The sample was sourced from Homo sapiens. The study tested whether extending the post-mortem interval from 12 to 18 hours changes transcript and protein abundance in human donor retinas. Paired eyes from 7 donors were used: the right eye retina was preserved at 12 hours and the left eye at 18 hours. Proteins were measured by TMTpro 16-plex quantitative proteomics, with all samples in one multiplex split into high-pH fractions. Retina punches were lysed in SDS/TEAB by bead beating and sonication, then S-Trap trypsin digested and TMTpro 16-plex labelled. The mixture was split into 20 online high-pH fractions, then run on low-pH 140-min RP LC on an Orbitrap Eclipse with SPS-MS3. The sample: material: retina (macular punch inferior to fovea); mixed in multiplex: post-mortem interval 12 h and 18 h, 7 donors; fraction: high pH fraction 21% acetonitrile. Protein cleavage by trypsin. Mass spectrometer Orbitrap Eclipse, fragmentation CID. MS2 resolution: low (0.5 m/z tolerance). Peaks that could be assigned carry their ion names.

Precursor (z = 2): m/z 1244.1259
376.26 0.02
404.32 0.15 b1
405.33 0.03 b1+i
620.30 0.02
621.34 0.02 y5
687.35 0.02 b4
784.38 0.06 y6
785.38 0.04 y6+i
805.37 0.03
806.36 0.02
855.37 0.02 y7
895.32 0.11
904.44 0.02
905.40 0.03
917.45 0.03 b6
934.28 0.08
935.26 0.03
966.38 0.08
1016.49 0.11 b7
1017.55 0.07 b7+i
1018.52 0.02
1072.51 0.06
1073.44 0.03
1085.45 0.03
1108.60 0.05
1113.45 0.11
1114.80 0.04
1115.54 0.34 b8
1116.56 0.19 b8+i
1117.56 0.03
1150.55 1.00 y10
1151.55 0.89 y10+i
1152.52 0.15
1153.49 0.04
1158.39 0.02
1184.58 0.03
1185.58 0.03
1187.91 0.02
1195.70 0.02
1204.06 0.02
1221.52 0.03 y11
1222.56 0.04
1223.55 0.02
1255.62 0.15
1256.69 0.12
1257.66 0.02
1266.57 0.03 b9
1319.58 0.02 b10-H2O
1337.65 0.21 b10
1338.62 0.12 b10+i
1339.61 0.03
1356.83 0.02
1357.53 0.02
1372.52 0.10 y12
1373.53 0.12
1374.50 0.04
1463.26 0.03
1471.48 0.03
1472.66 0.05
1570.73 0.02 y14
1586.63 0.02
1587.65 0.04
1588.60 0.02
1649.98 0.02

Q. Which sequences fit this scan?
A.
1) (tmtpro)-VPADTEVVC(triox)APPTAYIDFAR	0.90

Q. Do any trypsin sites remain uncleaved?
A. Zero missed sites.

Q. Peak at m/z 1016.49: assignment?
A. That peak, m/z 1016.49, is b7: the first 7 residues (VPADTEV), charge 1+.